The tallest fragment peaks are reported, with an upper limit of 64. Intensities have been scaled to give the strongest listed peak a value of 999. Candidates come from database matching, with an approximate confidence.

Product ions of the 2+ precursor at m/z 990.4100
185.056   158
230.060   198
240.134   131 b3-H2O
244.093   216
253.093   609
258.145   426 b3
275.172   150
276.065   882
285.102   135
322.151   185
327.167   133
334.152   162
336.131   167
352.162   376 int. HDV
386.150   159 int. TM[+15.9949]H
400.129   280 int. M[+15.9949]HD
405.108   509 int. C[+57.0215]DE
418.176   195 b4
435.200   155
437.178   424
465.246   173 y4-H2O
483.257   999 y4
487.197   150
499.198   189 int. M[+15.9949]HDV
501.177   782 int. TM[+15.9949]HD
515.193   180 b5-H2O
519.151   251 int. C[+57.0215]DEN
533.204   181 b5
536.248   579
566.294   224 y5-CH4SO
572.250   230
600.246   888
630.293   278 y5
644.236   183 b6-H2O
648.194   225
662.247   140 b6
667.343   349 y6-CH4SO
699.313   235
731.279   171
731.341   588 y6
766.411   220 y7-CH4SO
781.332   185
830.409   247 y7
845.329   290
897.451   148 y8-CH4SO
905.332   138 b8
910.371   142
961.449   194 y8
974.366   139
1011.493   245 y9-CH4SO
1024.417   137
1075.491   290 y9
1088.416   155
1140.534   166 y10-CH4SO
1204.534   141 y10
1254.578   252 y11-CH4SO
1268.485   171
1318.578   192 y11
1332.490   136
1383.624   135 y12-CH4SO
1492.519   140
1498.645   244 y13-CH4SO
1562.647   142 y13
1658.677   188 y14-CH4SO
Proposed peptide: SGIC[+57.0215]DENENMVTM[+15.9949]HDVL - 99%
Modified residues: carbamidomethylation on C4 and oxidation on M13
Molecular formula: C78H126N22O32S3
Calculated mass: 1978.8071 Da
Matched intensity: 56%
Bonds covered: 11 of 16
Protein: Putative H/ACA ribonucleoprotein complex subunit 4 (dkc-1, O17919)
Precursor neutral mass: 1978.805 Da

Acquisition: The sample material stems from Caenorhabditis elegans. Sample details: strain: syp-4::ha(ie29); gfp::cosa-1(meIs8); genotype: HA-tagged SYP-4, GFP-tagged COSA-1; material: meiotic nuclei from germline; time: young adult (48 hours after L1); medium: peptone-enriched nematode growth medium with E. coli OP50; treatment: bait: anti-HA antibody (SYP-4::HA); extract: anti-HA immunoprecipitation, in-gel digestion. The digestion used chymotrypsin.